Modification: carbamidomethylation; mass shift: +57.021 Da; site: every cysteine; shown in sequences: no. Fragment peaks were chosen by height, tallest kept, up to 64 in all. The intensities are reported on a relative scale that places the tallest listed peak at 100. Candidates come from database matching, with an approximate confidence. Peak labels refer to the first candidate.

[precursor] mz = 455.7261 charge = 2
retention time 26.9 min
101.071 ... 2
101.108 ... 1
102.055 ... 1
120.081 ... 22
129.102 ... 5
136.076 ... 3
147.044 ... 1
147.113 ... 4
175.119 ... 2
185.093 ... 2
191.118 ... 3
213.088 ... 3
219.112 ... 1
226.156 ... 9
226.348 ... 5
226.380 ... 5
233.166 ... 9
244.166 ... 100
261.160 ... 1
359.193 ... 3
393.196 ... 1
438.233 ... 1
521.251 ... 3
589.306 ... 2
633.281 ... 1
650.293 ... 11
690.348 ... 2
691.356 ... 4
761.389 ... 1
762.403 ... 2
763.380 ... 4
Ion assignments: F immonium = 120.081 | y5 = 650.293 | a2 = 233.166 | y6 = 763.380 | y4 = 521.251 | y1 = 175.119 | Q immonium = 101.071 | y3 = 393.196 | E immonium = 102.055 | b2 = 261.160
ID: FLEQSMR [99%]
PTMs: none | Elemental formula: C39H63N11O12S | Theoretical neutral mass: 909.4378 Da | Mass error: -0.2 ppm | Share of listed intensity explained: 26% | Species: Homo sapiens | Precursor neutral mass: 909.438 Da | Residues whose order the peaks leave open: S5-M6

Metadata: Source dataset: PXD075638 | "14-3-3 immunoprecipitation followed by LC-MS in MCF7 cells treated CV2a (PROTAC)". In terms of species, the sample is from Homo sapiens. Recorded for this sample: strain: MCF7; material: cells; extract: pan-14-3-3 immunoprecipitation. Digest: trypsin. These are HCD spectra acquired on Orbitrap Exploris 480.